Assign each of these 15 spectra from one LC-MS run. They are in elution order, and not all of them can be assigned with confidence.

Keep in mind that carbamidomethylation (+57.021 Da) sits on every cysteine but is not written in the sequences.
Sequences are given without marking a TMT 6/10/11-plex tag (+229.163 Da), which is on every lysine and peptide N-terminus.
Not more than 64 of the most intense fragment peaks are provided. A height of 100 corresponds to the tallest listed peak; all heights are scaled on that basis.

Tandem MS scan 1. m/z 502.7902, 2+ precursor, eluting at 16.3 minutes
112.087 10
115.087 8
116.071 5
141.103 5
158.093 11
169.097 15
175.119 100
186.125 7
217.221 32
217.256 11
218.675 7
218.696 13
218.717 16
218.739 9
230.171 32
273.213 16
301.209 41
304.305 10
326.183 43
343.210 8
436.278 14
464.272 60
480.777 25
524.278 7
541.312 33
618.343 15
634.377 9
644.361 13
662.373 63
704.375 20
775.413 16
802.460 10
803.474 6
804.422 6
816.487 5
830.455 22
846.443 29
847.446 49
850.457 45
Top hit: AYPTPAR (prob. 0.90)
Backbone bonds with an ion: 4 of 6
Marked peaks: 112.087 is Imm-R-NH3 | 141.103 is int PA-CO | 158.093 is y1-NH3 | 169.097 is int PA | 175.119 is y1 | 230.171 is tag ion | 273.213 is a1 | 301.209 is b1 | 326.183 is y3-NH3 | 343.210 is y3 | 436.278 is a2 | 464.272 is b2 | 541.312 is y5 | 634.377 is a4 | 644.361 is b4-H2O | 662.373 is b4 | 704.375 is y6

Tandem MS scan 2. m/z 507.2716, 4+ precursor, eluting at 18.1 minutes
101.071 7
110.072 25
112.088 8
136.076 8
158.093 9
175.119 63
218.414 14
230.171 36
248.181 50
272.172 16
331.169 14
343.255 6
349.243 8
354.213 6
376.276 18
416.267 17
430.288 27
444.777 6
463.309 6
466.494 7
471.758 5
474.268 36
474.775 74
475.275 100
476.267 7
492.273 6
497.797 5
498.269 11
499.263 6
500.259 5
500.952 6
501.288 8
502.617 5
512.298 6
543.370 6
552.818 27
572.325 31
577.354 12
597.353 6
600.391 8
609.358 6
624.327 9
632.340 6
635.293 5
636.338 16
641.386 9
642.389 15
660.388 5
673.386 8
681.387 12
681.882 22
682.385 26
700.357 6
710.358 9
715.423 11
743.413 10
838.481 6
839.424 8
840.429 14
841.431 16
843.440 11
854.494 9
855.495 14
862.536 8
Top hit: LSIGDGQQHHM[Oxidation]GGSK (prob. 0.90)
Backbone bonds with an ion: 8 of 14
Marked peaks: 101.071 is Imm-Q | 110.072 is Imm-H | 230.171 is tag ion | 343.255 is b1 | 376.276 is y1 | 430.288 is b2 | 463.309 is y2 | 543.370 is b3 | 577.354 is y4 | 600.391 is b4 | 660.388 is y5-CH4SO | 715.423 is b5 | 843.440 is y6-H2O

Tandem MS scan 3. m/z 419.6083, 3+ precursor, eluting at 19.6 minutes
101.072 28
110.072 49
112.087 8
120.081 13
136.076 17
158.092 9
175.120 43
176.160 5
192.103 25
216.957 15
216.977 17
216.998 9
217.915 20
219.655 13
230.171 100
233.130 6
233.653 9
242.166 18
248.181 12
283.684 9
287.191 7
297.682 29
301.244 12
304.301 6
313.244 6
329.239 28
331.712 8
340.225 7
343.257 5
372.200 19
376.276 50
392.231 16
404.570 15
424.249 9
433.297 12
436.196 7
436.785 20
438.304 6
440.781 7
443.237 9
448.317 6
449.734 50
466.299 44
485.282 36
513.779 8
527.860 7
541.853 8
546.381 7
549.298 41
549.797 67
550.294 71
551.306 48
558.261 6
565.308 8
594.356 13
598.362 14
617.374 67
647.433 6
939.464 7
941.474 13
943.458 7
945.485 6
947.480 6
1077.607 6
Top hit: GVEKPLR (prob. 0.55)
Marked peaks: 112.087 is Imm-R-NH3 | 158.092 is y1-NH3 | 175.120 is y1 | 230.171 is tag ion | 287.191 is b1 | 436.785 is b4^2 | 541.853 is b6^2

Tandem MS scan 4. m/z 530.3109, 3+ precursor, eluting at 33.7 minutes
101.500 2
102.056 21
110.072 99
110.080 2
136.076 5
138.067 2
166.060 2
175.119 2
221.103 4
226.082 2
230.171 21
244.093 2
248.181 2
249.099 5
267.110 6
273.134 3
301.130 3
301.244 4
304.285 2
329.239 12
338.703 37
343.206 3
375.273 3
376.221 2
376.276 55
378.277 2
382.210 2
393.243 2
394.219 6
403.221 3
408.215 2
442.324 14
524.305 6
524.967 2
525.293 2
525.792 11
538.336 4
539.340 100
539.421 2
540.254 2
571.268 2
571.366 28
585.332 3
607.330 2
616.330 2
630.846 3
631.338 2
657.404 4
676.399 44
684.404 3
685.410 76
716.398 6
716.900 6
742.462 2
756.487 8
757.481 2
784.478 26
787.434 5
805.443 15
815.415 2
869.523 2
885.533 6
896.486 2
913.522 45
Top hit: VLENVEHYK (prob. 0.99)
Backbone bonds with an ion: 8 of 8
Marked peaks: 102.056 is Imm-E | 110.072 is Imm-H | 136.076 is Imm-Y | 226.082 is int EN-H2O | 230.171 is tag ion | 244.093 is int EN | 249.099 is int EH-H2O | 267.110 is int EH | 273.134 is int HY-CO | 301.130 is int HY | 301.244 is a1 | 329.239 is b1 | 338.703 is y3^2 | 376.276 is y1 | 394.219 is y4-H2O^2 | 403.221 is y4^2 | 442.324 is b2 | 524.305 is precursor-H2O^3 | 525.792 is b7^2 | 539.340 is y2 | 571.366 is b3 | 607.330 is b8^2 | 630.846 is y8^2 | 676.399 is y3 | 685.410 is b4 | 756.487 is a5 | 784.478 is b5 | 787.434 is y4-H2O | 805.443 is y4 | 896.486 is b6-NH3 | 913.522 is b6

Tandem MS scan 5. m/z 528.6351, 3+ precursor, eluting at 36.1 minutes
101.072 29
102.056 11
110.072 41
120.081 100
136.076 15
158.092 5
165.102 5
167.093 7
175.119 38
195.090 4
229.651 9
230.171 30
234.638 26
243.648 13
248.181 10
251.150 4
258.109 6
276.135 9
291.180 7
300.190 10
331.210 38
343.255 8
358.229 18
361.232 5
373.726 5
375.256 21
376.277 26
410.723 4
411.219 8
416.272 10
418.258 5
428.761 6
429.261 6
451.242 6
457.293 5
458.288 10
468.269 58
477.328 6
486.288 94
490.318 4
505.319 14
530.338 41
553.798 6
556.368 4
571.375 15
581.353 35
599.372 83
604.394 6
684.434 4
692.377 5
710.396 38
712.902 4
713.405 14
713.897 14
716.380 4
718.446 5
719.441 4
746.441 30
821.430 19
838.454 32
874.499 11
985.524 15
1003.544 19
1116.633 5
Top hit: QQLFQELHGVR (prob. 0.99)
Backbone bonds with an ion: 9 of 10
Marked peaks: 101.072 is Imm-Q | 102.056 is Imm-E | 110.072 is Imm-H | 120.081 is Imm-F | 158.092 is y1-NH3 | 167.093 is int HG-CO | 175.119 is y1 | 195.090 is int HG | 230.171 is tag ion | 234.638 is y4^2 | 251.150 is int LH | 258.109 is int QE | 276.135 is int FQ | 291.180 is y5^2 | 331.210 is y3 | 358.229 is b1 | 410.723 is y7-H2O^2 | 411.219 is y7-NH3^2 | 451.242 is y4-NH3 | 458.288 is a2 | 468.269 is y4 | 486.288 is b2 | 571.375 is a3 | 581.353 is y5 | 599.372 is b3 | 710.396 is y6 | 718.446 is a4 | 746.441 is b4 | 821.430 is y7-NH3 | 838.454 is y7 | 874.499 is b5 | 985.524 is y8 | 1003.544 is b6 | 1116.633 is b7

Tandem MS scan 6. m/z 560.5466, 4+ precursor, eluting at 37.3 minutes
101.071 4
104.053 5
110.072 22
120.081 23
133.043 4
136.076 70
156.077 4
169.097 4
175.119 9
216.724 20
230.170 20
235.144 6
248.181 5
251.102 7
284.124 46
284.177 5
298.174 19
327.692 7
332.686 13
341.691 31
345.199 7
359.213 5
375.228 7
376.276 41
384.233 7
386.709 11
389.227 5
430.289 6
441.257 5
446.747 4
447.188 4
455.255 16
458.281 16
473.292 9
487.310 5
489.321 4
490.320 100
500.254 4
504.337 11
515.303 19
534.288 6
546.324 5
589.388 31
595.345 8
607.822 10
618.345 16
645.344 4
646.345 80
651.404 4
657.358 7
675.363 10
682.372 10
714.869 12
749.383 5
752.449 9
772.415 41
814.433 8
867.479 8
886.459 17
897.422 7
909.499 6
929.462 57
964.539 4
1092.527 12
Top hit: ARPPTEGEFVDCFQK (prob. 0.90)
Backbone bonds with an ion: 9 of 14
Marked peaks: 101.071 is Imm-Q | 120.081 is Imm-F | 133.043 is Imm-C(cam) | 230.170 is tag ion | 376.276 is y1 | 441.257 is b6^2 | 487.310 is y2-NH3 | 504.337 is y2 | 534.288 is b8^2 | 607.822 is b9^2 | 651.404 is b4 | 657.358 is b10^2 | 714.869 is b11^2 | 752.449 is b5
Further peaks fit a co-eluting peptide: DIHSINPGQLMAR (3+), giving 175.119 is y1 | 458.281 is b2 | 675.363 is y6 | 682.372 is b4 | 772.415 is y7 | 886.459 is y8 | 909.499 is b6

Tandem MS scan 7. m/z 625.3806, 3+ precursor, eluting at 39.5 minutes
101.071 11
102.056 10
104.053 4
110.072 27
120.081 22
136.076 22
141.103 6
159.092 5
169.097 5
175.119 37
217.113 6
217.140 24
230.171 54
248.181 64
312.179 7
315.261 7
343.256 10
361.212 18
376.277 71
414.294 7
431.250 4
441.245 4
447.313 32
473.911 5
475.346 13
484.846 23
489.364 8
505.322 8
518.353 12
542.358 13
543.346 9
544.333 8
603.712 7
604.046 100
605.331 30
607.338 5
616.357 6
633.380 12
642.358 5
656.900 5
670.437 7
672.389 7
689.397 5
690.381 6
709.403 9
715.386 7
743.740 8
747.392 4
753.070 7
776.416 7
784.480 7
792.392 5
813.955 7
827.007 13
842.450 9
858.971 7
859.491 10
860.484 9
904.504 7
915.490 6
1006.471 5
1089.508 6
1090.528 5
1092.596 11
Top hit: IAEM[Oxidation]TDIKPILR (prob. 0.90)
Backbone bonds with an ion: 6 of 11
Marked peaks: 102.056 is Imm-E | 104.053 is Imm-M | 175.119 is y1 | 230.171 is tag ion | 315.261 is a1 | 343.256 is b1 | 414.294 is b2 | 484.846 is y6^2 | 542.358 is y7^2 | 604.046 is precursor-CH4SO^3 | 690.381 is b4 | 842.450 is b6-CH4SO

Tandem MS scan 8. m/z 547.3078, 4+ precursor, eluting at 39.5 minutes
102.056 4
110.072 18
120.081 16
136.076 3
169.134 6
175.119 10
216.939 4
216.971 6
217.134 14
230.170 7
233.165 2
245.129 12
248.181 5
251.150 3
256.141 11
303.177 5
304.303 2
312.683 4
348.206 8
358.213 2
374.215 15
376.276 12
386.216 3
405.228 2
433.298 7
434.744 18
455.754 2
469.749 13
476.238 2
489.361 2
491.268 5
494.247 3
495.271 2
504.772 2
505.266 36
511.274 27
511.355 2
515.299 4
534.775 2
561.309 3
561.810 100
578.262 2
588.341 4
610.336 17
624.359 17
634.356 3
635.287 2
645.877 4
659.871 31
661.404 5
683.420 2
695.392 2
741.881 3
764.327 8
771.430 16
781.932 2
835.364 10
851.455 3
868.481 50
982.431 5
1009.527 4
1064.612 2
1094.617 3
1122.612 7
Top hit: RPPDNEALPVPFLHAQR (prob. 0.99)
Backbone bonds with an ion: 13 of 16
Marked peaks: 102.056 is Imm-E | 110.072 is Imm-H | 120.081 is Imm-F | 175.119 is y1 | 217.134 is int PF-CO | 230.170 is tag ion | 245.129 is int PF | 251.150 is int LH | 256.141 is y4^2 | 303.177 is y2 | 312.683 is y5^2 | 348.206 is b4^2 | 358.213 is int PFL | 374.215 is y3 | 386.216 is y6^2 | 405.228 is b5^2 | 434.744 is y7^2 | 469.749 is b6^2 | 494.247 is y4-NH3 | 495.271 is int PFLH | 505.266 is b7^2 | 511.274 is y4 | 561.810 is b8^2 | 610.336 is b9^2 | 624.359 is y5 | 659.871 is b10^2 | 771.430 is y6 | 781.932 is b12^2 | 851.455 is y7-NH3 | 868.481 is y7 | 1009.527 is b7 | 1094.617 is a8 | 1122.612 is b8

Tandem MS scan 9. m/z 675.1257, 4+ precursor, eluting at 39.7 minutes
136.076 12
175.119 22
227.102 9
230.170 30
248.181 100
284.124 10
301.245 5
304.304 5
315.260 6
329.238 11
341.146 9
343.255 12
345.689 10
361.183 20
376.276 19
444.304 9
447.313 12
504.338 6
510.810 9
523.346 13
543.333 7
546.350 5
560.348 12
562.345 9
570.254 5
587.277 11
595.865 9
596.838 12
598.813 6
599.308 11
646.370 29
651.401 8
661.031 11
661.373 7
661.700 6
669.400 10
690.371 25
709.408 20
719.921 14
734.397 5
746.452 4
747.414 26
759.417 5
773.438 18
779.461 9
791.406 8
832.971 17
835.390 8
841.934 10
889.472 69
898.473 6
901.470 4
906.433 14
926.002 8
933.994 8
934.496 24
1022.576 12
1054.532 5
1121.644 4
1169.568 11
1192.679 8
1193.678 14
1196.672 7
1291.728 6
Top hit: EKEEFAVPENSTVQQFK (prob. 0.90)
Backbone bonds with an ion: 8 of 16
Marked peaks: 230.170 is tag ion | 376.276 is y1 | 523.346 is y2 | 596.838 is b6^2 | 646.370 is b7^2 | 651.401 is y3 | 759.417 is b9^2 | 779.461 is y4 | 901.470 is b12-H2O^2 | 1121.644 is b5 | 1192.679 is b6 | 1291.728 is b7

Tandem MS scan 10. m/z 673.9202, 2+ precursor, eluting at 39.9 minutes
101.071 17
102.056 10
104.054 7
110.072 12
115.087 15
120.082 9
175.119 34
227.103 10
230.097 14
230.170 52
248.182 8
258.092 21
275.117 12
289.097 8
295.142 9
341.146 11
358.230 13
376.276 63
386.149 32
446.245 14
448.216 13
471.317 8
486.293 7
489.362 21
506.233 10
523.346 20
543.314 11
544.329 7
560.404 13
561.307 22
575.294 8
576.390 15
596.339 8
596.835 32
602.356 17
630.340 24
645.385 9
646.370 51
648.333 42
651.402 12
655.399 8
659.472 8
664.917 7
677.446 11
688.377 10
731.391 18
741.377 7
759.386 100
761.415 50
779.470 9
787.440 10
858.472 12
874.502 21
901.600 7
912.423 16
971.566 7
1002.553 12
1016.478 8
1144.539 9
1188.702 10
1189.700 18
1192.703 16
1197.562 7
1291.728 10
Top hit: TDEIVALK (prob. 0.99)
Backbone bonds with an ion: 6 of 7
Marked peaks: 102.056 is Imm-E | 230.170 is tag ion | 376.276 is y1 | 446.245 is b2 | 489.362 is y2 | 560.404 is y3 | 575.294 is b3 | 659.472 is y4 | 664.917 is precursor-H2O^2 | 688.377 is b4 | 787.440 is b5 | 858.472 is b6 | 901.600 is y6 | 971.566 is b7
Further peaks fit a co-eluting peptide: QQGSEPCQILSLTGDR (3+), giving 175.119 is y1 | 448.216 is y4 | 486.293 is b2 | 543.314 is b3 | 630.340 is b4 | 648.333 is y6 | 759.386 is b5 | 761.415 is y7 | 874.502 is y8 | 1016.478 is b7 | 1144.539 is b8

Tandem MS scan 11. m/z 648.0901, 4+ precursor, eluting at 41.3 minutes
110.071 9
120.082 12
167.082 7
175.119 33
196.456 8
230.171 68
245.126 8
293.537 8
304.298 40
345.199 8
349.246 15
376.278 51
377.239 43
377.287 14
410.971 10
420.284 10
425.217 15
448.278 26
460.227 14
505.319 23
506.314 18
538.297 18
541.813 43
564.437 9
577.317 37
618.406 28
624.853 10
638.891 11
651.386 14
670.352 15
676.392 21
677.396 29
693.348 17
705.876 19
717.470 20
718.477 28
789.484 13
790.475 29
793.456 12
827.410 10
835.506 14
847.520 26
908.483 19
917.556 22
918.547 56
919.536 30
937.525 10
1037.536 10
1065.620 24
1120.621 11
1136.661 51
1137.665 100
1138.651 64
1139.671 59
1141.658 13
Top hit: ERPAAAVSAPCAAAEDAAILYSR (prob. 0.90)
Backbone bonds with an ion: 10 of 22
Marked peaks: 175.119 is y1 | 230.171 is tag ion | 245.126 is y2-NH3 | 425.217 is y3 | 538.297 is y4 | 541.813 is b9^2 | 651.386 is y5 | 670.352 is b11^2 | 705.876 is b12^2 | 793.456 is y7 | 908.483 is y8 | 1037.536 is y9

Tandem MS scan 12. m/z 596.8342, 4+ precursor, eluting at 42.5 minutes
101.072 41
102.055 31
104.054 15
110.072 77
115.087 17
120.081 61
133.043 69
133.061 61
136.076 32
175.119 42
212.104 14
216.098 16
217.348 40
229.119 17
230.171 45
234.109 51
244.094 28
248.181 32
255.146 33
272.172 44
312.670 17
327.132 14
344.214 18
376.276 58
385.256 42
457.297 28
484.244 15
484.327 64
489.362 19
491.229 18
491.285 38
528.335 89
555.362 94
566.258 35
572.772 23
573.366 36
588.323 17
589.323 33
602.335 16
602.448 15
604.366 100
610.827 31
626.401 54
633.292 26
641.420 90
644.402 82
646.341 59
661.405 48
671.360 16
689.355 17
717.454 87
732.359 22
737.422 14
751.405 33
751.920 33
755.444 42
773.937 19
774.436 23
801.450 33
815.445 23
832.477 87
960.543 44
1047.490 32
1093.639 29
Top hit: NLALCPANHAPLQEAAVIPR (prob. 0.99)
Backbone bonds with an ion: 15 of 19
Marked peaks: 101.072 is Imm-Q | 102.055 is Imm-E | 110.072 is Imm-H | 133.043 is Imm-C(cam) | 175.119 is y1 | 230.171 is tag ion | 255.146 is y2-NH3 | 272.172 is y2 | 344.214 is b1 | 385.256 is y3 | 457.297 is b2 | 484.327 is y4 | 528.335 is b3 | 555.362 is y5 | 610.827 is b9^2 | 626.401 is y6 | 641.420 is b4 | 646.341 is b10^2 | 751.405 is b12^2 | 755.444 is y7 | 801.450 is b5 | 815.445 is b13^2 | 1093.639 is y10
Further peaks fit a co-eluting peptide: VLMAPPSMVSNEQR (3+), giving 573.366 is b3 | 633.292 is y5 | 644.402 is b4 | 1047.490 is y9

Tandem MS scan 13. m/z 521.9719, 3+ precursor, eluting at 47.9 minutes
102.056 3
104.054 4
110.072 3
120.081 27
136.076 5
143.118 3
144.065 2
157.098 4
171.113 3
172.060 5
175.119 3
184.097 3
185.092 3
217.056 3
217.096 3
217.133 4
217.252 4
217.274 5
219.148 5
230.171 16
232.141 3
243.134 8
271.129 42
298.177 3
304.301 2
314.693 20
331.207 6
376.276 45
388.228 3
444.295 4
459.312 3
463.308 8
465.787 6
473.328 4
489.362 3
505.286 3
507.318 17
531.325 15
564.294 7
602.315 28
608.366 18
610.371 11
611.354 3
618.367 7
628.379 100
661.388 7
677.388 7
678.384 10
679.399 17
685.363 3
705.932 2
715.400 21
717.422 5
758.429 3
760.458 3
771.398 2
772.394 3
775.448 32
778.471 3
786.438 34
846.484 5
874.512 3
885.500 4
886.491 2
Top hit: AWDIAVATMK (prob. 0.99)
Backbone bonds with an ion: 7 of 9
Marked peaks: 104.054 is Imm-M | 230.171 is tag ion | 376.276 is y1 | 507.318 is y2 | 602.315 is b3 | 608.366 is y3 | 661.388 is y4-H2O | 679.399 is y4 | 715.400 is b4 | 760.458 is y5-H2O | 778.471 is y5 | 786.438 is b5 | 885.500 is b6

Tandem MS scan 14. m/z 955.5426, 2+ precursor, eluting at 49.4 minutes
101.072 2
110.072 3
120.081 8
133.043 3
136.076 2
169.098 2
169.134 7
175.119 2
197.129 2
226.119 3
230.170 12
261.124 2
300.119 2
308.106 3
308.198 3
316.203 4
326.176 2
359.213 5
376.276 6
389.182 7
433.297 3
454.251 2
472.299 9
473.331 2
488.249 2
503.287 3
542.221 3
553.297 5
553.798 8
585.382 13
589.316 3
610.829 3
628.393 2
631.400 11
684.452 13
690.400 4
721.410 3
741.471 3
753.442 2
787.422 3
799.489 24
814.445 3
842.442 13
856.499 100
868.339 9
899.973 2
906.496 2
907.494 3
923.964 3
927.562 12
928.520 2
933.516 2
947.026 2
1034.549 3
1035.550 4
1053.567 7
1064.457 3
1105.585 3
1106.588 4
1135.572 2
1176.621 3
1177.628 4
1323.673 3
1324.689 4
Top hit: HENVIGLLDVFTPAR (prob. 0.60)
Marked peaks: 110.072 is Imm-H | 120.081 is Imm-F | 175.119 is y1 | 230.170 is tag ion | 326.176 is y3-NH3 | 690.400 is y6 | 787.422 is y7-H2O | 947.026 is precursor-NH3^2

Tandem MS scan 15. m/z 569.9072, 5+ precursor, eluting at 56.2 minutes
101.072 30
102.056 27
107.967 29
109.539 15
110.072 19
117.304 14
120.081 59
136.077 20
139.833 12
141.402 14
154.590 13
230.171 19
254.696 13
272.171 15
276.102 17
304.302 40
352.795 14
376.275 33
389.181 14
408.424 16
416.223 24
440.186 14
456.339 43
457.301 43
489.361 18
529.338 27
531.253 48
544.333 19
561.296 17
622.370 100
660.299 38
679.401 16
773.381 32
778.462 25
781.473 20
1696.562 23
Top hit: LKDLEEGIQALM[Oxidation]QELEDGSPR (prob. 0.90)
Backbone bonds with an ion: 8 of 20
Marked peaks: 101.072 is Imm-Q | 102.056 is Imm-E | 230.171 is tag ion | 272.171 is y2 | 416.223 is y4 | 529.338 is b5^2 | 531.253 is y5 | 622.370 is b7^2 | 660.299 is y6 | 773.381 is y7 | 778.462 is b10^2

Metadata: The sample is from Rattus norvegicus. Recorded for this sample: material: adenohypophysis; multiplexed conditions: negative control and GnRH (gonadorelin) treated. Digestion enzyme: trypsin. Measured on Q Exactive HF (HCD).